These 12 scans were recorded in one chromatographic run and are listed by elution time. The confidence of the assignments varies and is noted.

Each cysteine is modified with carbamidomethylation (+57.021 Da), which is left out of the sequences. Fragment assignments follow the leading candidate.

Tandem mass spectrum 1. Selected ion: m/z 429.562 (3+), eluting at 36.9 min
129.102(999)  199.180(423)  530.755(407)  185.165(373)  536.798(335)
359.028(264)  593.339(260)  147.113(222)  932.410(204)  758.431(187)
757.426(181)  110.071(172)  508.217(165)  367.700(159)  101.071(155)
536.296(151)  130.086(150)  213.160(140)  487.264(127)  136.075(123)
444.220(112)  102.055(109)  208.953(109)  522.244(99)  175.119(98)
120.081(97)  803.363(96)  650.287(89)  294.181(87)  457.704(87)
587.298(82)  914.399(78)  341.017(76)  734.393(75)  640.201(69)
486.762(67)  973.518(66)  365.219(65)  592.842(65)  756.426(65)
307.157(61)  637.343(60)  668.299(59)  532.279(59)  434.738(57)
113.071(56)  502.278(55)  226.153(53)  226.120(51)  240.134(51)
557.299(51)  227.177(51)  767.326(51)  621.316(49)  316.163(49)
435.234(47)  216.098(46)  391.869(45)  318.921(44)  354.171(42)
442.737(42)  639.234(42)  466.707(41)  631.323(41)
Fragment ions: 147.113: y1 | 294.181: y2 | 365.219: y3 | 502.278: y4 | 631.323: y5 | 316.163: y5++ | 803.363: y7 | 932.410: y8 | 466.707: y8++ | 530.755: y9++ | 354.171: y9+++ | 587.298: y10++ | 391.869: y10+++ | 227.177: b2 | 129.102: y1-H2O | 130.086: y1-NH3 | 307.157: y5-H2O++ | 914.399: y8-H2O | 457.704: y8-H2O++ | 522.244: y9-NH3++ | 199.180: a2 | 102.055: imm. E | 110.071: imm. H | 120.081: imm. F
Call: LIKEGDEHAFK - 0.99
Explained intensity: 46%

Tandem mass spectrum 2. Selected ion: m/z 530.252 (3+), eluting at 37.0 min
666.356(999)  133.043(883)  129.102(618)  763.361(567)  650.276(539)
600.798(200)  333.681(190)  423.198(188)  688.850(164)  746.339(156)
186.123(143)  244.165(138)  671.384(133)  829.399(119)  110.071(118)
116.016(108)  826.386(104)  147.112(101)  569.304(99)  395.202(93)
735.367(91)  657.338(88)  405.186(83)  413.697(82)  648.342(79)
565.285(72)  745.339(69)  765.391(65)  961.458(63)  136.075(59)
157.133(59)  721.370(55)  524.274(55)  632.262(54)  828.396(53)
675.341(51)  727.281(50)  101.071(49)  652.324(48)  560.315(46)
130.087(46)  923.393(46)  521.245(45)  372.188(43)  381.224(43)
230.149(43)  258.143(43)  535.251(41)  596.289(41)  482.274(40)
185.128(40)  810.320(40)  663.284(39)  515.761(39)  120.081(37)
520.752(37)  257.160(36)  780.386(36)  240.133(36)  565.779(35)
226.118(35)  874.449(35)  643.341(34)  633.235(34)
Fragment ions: 147.112: y1 | 244.165: y2 | 381.224: y3 | 482.274: y4 | 569.304: y5 | 666.356: y6 | 333.681: y6++ | 826.386: y7 | 413.697: y7++ | 257.160: b2 | 372.188: b3 | 535.251: b4 | 650.276: b5 | 763.361: b6 | 923.393: b7 | 129.102: y1-H2O | 130.087: y1-NH3 | 648.342: y6-H2O | 405.186: y7-NH3++ | 240.133: b2-NH3 | 120.081: b2-H2O++ | 632.262: b5-H2O | 746.339: b6-NH3 | 735.367: a6 | 423.198: int. PSTH | 101.071: imm. Q | 110.071: imm. H | 133.043: imm. C(cam) | 136.075: imm. Y
Call: KQDYDICPSTHPK - 0.99
Explained intensity: 71%

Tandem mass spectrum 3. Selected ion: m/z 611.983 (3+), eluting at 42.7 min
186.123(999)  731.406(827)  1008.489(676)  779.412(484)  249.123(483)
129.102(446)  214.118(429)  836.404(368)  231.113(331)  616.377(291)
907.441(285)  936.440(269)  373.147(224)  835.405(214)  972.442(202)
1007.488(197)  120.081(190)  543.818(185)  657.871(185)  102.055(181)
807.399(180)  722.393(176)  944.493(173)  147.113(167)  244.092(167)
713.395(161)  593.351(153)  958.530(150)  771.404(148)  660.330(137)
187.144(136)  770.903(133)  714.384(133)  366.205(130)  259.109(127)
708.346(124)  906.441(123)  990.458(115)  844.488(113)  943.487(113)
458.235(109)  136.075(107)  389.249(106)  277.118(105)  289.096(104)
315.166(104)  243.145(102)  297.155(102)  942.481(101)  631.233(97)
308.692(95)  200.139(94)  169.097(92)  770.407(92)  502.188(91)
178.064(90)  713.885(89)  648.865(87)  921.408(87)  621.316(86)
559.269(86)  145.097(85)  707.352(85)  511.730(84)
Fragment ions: 147.113: y1 | 389.249: y3 | 616.377: y6 | 308.692: y6++ | 731.406: y7 | 366.205: y7++ | 844.488: y8 | 958.530: y9 | 543.818: y10++ | 593.351: y11++ | 657.871: y12++ | 722.393: y13++ | 779.412: y14++ | 277.118: b2 | 990.458: b8 | 129.102: y1-H2O | 713.395: y7-H2O | 714.384: y7-NH3 | 648.865: y12-H2O++ | 713.885: y13-NH3++ | 770.407: y14-H2O++ | 770.903: y14-NH3++ | 259.109: b2-H2O | 373.147: b3-H2O | 502.188: b4-H2O | 631.233: b5-H2O | 972.442: b8-H2O | 835.405: b15-H2O++ | 102.055: a1 | 249.123: a2 | 186.123: int. VN-CO | 214.118: int. VN | 243.145: int. KN | 244.092: int. NE | 120.081: imm. F | 771.404: y14-NH3++ iso1
Call: EFNEEVKNIDGAVNKK - 0.99
Explained intensity: 64%
Protein's organism: Bacteroides intestinalis
Another precursor seems to contribute: CQEFTTPEGR, charge 2, m/z 612.77; its peaks: 289.096: b2 | 458.235: y4 | 660.330: y6 | 807.399: y7 | 936.440: y8

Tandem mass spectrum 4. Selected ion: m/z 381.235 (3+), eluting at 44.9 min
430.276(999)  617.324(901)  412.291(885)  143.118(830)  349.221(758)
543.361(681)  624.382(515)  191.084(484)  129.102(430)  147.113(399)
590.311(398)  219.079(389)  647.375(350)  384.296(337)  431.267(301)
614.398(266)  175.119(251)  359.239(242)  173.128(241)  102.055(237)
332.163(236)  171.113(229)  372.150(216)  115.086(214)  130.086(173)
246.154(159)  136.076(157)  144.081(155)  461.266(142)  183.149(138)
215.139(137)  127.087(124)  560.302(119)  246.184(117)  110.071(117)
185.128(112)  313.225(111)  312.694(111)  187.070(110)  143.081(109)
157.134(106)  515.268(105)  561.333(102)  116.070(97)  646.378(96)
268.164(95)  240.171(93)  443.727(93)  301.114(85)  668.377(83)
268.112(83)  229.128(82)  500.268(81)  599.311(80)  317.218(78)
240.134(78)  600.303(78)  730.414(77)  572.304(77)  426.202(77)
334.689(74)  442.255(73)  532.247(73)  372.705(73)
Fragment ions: 147.113: y1 | 246.184: y2 | 317.218: y3 | 431.267: y4 | 560.302: y5 | 617.324: y6 | 730.414: y7 | 313.225: b3 | 412.291: b4 | 129.102: y1-H2O | 130.086: y1-NH3 | 599.311: y6-H2O | 600.303: y6-NH3 | 442.255: y9-NH3++ | 384.296: a4 | 301.114: int. GEN | 372.150: int. GENA | 102.055: imm. E
Call: KIAVIGENAVK - 0.99
Explained intensity: 31%
Another precursor seems to contribute: M(+15.99)AIAIAR, charge 2, m/z 381.22; its peaks: 175.119: y1 | 219.079: b2 | 246.154: y2 | 332.163: b3 | 359.239: y3 | 430.276: y4 | 543.361: y5 | 614.398: y6

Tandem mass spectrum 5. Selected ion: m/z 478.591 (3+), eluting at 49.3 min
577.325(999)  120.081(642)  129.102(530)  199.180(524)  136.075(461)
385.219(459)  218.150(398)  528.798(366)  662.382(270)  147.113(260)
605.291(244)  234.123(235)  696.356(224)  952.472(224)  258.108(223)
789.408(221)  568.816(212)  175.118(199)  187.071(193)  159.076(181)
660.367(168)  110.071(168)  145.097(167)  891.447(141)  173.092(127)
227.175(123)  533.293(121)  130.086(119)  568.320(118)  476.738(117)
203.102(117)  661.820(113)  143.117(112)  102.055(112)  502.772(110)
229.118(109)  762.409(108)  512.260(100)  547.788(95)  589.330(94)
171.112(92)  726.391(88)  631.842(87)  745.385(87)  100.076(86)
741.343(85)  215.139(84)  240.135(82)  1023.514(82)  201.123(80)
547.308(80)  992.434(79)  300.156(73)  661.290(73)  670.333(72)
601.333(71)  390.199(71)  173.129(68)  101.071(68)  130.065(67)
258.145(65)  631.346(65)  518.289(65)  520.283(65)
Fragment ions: 175.118: y1 | 762.409: y7 | 891.447: y8 | 502.772: y9++ | 631.346: y12++ | 173.092: b2 | 745.385: y7-NH3 | 145.097: a2 | 102.055: imm. E | 631.842: y12++ iso1
Call: ATGSIIESSLDKGR - 0.90
Explained intensity: 11%
Another precursor seems to contribute: ILDAAYEAAKGDAK, charge 3, m/z 479.25; its peaks: 147.113: y1 | 218.150: y2 | 227.175: b2 | 390.199: y4 | 518.289: y5 | 589.330: y6 | 660.367: y7 | 789.408: y8 | 952.472: y9 | 1023.514: y10

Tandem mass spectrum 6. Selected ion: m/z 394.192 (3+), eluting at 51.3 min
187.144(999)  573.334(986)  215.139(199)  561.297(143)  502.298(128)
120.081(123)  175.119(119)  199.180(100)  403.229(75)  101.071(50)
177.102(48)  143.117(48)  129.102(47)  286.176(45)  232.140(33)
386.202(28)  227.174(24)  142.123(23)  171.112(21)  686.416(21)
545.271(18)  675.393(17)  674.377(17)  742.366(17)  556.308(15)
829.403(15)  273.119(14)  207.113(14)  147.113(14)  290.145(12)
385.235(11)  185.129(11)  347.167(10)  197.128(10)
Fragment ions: 147.113: y1 | 742.366: y6 | 829.403: y7 | 129.102: y1-H2O | 177.102: a2 | 120.081: imm. F
Call: GFFSSEELHK - 0.90
Explained intensity: 8%
Protein's organism: Bacteroides intestinalis

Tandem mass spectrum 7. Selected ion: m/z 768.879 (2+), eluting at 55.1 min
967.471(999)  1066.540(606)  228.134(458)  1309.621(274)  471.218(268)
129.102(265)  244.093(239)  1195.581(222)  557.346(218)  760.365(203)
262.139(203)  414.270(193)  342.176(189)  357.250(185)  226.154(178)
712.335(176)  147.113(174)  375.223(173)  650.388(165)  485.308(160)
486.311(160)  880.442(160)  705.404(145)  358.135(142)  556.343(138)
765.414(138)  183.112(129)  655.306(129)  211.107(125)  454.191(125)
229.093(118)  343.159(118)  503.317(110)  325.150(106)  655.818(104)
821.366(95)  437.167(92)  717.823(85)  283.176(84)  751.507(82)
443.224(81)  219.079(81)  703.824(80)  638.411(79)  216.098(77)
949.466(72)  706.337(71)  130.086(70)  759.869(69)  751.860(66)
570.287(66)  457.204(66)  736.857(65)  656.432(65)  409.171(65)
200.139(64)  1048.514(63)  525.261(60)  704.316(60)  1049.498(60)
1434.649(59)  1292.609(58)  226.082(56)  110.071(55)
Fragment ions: 147.113: y1 | 262.139: y2 | 375.223: y3 | 503.317: y4 | 650.388: y5 | 765.414: y6 | 880.442: y7 | 967.471: y8 | 1066.540: y9 | 1195.581: y10 | 1309.621: y11 | 712.335: y12++ | 228.134: b2 | 342.176: b3 | 471.218: b4 | 570.287: b5 | 129.102: y1-H2O | 130.086: y1-NH3 | 485.308: y4-H2O | 949.466: y8-H2O | 525.261: y9-NH3++ | 703.824: y12-NH3++ | 211.107: b2-NH3 | 325.150: b3-NH3 | 454.191: b4-NH3 | 200.139: a2 | 443.224: a4 | 759.869: precursor-H2O++ | 760.365: precursor-NH3++ | 216.098: int. NE-CO | 226.082: int. NE-H2O | 229.093: int. NN | 244.093: int. NE | 343.159: int. NEV | 358.135: int. NNE | 457.204: int. NNEV
Call: LNNEVSDDFKLDK - 0.99
Explained intensity: 70%

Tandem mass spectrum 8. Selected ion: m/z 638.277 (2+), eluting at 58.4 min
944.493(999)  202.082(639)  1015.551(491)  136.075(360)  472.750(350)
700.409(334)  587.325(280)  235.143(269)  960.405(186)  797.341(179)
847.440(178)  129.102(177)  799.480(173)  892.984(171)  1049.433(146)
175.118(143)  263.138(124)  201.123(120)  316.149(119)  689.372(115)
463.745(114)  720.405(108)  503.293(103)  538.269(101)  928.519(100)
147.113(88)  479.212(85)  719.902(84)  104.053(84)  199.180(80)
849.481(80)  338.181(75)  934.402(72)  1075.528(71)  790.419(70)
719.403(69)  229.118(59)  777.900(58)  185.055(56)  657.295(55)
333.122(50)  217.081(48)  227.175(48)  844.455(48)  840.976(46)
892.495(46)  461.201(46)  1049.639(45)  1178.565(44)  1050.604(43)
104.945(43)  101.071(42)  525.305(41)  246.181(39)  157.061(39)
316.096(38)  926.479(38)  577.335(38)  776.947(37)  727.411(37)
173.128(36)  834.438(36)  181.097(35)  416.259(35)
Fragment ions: 175.118: y1 | 797.341: y6 | 960.405: y7 | 316.149: b3 | 479.212: b4 | 185.055: b2-H2O | 461.201: b4-H2O | 104.053: imm. M | 136.075: imm. Y
Call: SDIYCPMYAR - 0.90
Explained intensity: 15%
Another precursor seems to contribute: SNMPGTWSVAAR, charge 2, m/z 638.81; its peaks: 202.082: b2 | 333.122: b3 | 416.259: y4 | 503.293: y5 | 689.372: y6 | 790.419: y7 | 847.440: y8 | 944.493: y9 | 1075.528: y10

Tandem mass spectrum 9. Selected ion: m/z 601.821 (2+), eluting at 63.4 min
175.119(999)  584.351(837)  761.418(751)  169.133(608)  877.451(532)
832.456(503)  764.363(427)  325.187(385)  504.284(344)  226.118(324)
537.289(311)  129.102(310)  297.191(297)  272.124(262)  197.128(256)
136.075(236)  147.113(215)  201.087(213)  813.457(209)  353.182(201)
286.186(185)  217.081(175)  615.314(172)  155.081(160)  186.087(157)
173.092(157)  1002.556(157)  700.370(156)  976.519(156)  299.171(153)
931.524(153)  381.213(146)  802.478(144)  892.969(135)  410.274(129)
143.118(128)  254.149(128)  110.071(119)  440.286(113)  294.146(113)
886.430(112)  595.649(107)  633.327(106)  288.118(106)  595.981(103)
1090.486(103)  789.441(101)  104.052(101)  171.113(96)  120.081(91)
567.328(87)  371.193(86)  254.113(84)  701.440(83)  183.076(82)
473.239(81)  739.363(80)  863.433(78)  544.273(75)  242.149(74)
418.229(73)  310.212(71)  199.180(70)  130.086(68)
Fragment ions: 147.113: y1 | 418.229: y4 | 761.418: y7 | 381.213: y7++ | 832.456: y8 | 931.524: y9 | 1002.556: y10 | 201.087: b2 | 272.124: b3 | 371.193: b4 | 129.102: y1-H2O | 130.086: y1-NH3 | 183.076: b2-H2O | 254.113: b3-H2O | 353.182: b4-H2O | 173.092: a2 | 242.149: int. AAV | 473.239: int. PFVE | 544.273: int. PFVEA | 615.314: int. PFVEAA | 120.081: imm. F
Call: EAAVAPFVEAAK - 0.99
Explained intensity: 30%
Another precursor seems to contribute: AGPVLMEPIM(+15.99)K, charge 2, m/z 601.32; its peaks: 226.118: b3 | 294.146: y2 | 325.187: b4 | 504.284: y4 | 633.327: y5 | 764.363: y6 | 877.451: y7 | 976.519: y8

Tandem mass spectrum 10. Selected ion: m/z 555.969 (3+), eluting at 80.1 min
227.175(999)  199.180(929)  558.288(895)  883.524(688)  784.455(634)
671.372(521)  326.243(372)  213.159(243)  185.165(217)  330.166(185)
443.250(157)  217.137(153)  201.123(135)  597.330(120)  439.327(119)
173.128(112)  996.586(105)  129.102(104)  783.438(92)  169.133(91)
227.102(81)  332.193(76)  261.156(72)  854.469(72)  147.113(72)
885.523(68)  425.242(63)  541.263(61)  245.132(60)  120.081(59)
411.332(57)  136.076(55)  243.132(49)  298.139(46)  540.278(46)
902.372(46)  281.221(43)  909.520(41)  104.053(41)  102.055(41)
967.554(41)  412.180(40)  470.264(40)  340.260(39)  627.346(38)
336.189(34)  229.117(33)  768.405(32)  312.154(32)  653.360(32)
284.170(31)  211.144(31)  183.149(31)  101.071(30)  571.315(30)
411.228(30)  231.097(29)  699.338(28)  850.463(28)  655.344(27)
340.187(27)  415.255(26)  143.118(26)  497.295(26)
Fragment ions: 147.113: y1 | 284.170: y2 | 627.346: y5 | 783.438: y7 | 854.469: y8 | 967.554: y9 | 597.330: y11++ | 245.132: b2 | 699.338: b6 | 129.102: y1-H2O | 217.137: a2 | 102.055: imm. E | 104.053: imm. M
Call: IMIDPELAGVTIEHK - 0.45 / IMIDPELAGVTLEHK - 0.45
Another precursor seems to contribute: LLVILPEANK, charge 2, m/z 555.35; its peaks: 227.175: b2 | 261.156: y2 | 326.243: b3 | 332.193: y3 | 439.327: b4 | 558.288: y5 | 671.372: y6 | 784.455: y7 | 883.524: y8

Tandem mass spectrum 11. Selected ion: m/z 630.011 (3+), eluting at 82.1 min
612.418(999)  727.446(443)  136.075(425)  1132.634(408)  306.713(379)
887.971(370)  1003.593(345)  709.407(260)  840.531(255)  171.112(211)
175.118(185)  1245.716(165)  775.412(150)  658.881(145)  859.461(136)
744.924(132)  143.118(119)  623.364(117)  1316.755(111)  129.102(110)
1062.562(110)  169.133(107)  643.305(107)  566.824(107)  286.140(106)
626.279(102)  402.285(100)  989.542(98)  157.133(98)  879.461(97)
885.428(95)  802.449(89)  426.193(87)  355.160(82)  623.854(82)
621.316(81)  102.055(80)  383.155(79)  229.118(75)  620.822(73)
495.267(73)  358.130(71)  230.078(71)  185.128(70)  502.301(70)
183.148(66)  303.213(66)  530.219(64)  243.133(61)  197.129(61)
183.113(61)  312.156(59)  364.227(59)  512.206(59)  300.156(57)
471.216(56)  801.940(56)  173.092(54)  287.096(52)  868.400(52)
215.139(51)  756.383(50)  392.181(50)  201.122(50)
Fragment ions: 175.118: y1 | 303.213: y2 | 402.285: y3 | 612.418: y5 | 306.713: y5++ | 727.446: y6 | 364.227: y6++ | 840.531: y7 | 1003.593: y8 | 502.301: y8++ | 1132.634: y9 | 566.824: y9++ | 1245.716: y10 | 623.364: y10++ | 1316.755: y11 | 658.881: y11++ | 709.407: y12++ | 744.924: y13++ | 801.940: y14++ | 859.461: y15++ | 887.971: y16++ | 171.112: b2 | 286.140: b3 | 471.216: b5 | 643.305: b7 | 756.383: b8 | 885.428: b9 | 879.461: y16-NH3++ | 383.155: b4-NH3 | 626.279: b7-NH3 | 868.400: b9-NH3 | 143.118: a2 | 157.133: int. AI-CO | 173.092: int. AT | 185.128: int. AI | 201.122: int. LD-CO | 215.139: int. IE-CO | 229.118: int. LD | 230.078: int. DN | 243.133: int. IE | 287.096: int. GDN | 392.181: int. YLD | 102.055: imm. E | 136.075: imm. Y | 802.449: y14++ iso1
Call: LGDNATAIEYLDPIVKR - 0.99
Explained intensity: 82%

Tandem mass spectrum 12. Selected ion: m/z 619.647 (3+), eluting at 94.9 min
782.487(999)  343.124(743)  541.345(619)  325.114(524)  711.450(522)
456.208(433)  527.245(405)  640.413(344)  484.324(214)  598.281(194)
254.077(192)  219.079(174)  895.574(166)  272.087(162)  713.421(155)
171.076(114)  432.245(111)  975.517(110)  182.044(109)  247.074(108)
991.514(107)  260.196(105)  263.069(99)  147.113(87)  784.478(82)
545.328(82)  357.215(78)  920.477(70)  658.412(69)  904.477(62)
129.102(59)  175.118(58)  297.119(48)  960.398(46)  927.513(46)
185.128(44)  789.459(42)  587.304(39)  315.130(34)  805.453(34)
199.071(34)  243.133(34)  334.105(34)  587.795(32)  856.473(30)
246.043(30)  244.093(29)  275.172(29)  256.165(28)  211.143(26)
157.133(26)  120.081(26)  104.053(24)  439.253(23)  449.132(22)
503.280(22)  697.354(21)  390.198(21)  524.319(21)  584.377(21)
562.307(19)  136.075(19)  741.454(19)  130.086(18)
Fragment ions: 147.113: y1 | 275.172: y2 | 390.198: y3 | 503.280: y4 | 713.421: y6 | 357.215: y6++ | 243.133: b2 | 960.398: b8 | 129.102: y1-H2O | 130.086: y1-NH3 | 104.053: imm. M
Call: IEMLENDDLAPLIDQK - 0.90
Explained intensity: 7%
Another precursor seems to contribute: DM(+15.99)ADMLLGDIK, charge 2, m/z 619.29; its peaks: 260.196: y2 | 263.069: b2 | 334.105: b3 | 432.245: y4 | 449.132: b4 | 545.328: y5 | 658.412: y6 | 789.459: y7 | 904.477: y8 | 975.517: y9

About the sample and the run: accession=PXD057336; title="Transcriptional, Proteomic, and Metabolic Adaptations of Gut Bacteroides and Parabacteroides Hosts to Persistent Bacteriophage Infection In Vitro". Peptides were generated by digestion with trypsin. The instrument in this experiment was Orbitrap Exploris 480; ions were fragmented by HCD.